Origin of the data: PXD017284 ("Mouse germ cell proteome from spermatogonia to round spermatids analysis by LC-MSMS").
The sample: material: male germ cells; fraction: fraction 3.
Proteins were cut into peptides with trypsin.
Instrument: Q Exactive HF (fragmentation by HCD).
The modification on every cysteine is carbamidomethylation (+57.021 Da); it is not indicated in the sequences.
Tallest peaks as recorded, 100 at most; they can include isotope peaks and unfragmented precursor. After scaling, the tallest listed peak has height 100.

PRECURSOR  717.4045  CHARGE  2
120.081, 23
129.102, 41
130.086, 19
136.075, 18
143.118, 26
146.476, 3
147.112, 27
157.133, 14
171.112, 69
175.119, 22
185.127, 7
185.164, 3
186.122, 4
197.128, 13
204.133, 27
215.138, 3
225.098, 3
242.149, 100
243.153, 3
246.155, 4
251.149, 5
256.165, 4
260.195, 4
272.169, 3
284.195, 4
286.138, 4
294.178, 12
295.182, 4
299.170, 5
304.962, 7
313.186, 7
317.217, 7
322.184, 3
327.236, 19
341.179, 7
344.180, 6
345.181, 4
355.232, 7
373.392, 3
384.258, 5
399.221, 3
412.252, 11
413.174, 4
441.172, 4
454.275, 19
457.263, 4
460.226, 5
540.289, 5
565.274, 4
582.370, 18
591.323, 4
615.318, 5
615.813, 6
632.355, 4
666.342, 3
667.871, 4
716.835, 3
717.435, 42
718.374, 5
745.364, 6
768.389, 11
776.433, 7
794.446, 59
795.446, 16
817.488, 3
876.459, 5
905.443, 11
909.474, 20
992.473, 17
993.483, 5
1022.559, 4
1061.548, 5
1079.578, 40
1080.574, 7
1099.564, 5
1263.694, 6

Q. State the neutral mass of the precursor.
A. (m/z − 1.00728) × 2 = 1432.794 Da.

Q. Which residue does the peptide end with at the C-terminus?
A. Lysine (K).

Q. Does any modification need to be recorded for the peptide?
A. Nope.

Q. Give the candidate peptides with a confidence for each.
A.
#1 VAALGLDPDKHLGK, probability 99%

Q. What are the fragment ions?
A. y1-H2O at 129.10, y1-NH3 at 130.09, a2 at 143.12, y1 at 147.11, int(AL-CO) at 157.13, b2 at 171.11, int(AL) at 185.13, y2-H2O at 186.12, y2 at 204.13, b3 at 242.15, b3 M+1 at 243.15, int(HL) at 251.15, int(AAL) at 256.17, int(LGL) at 284.20, int(GLD) at 286.14, int(AALG) at 313.19, y3 at 317.22, a4 at 327.24, int(PDK) at 341.18, b4 at 355.23, a5 at 384.26, int(LGLD) at 399.22, b5 at 412.25, y4 at 454.28, y10²⁺ at 540.29, y5 at 582.37, int(PDKHL) at 591.32, y12²⁺ at 632.36, y13²⁺ at 667.87, y7-H2O at 776.43, y7 at 794.45, y7 M+1 at 795.45, y8 at 909.47, y9 at 1022.56, y10 at 1079.58, y10 M+1 at 1080.57, y12 at 1263.69

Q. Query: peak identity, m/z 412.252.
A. You are looking at b5 at m/z 412.252, which corresponds to the first 5 residues (VAALG), charge 1+.

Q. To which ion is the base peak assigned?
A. The identity of the m/z 242.149 peak is b3: the first 3 residues (VAA), charge 1+.